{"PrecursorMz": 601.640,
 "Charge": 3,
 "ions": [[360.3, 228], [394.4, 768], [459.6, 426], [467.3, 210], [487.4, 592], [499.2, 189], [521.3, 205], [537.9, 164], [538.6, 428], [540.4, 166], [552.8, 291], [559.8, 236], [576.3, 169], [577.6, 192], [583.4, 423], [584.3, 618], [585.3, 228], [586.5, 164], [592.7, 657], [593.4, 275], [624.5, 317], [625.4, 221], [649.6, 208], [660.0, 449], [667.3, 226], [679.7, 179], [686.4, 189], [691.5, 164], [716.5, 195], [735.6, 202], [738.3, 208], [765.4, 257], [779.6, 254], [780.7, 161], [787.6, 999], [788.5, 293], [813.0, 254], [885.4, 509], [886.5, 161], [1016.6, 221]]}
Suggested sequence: EIELAEAEMPALM[+15.9949]ALR
Est. probability: 90%
PTMs: oxidation on M13
Monoisotopic mass: 1801.8954 Da
Matched intensity: 48%
Cleavages seen: 8 of 15
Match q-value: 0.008
Neutral mass: 1801.898 Da
Order not shown by the fragments: E1-E3, A7-E8, P10-A11, M13-R16
Ion assignments: 787.6 is y7, 394.4 is y7²⁺, 459.6 is y8²⁺, 559.8 is y10²⁺, 624.5 is y11²⁺, 660.0 is y12²⁺, 716.5 is y13²⁺, 885.4 is b8, 1016.6 is b9, 592.7 is b11²⁺, 649.6 is b12²⁺, 467.3 is b4-H2O, 667.3 is b6-H2O, 788.5 is y7+i, 886.5 is b8+i

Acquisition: Species listed for the study: Bathymodiolus thermophilus and Bathymodiolus azoricus. Sample conditions: material: gill tissue. The protease used was trypsin. MS2 resolution: low (0.5 m/z tolerance).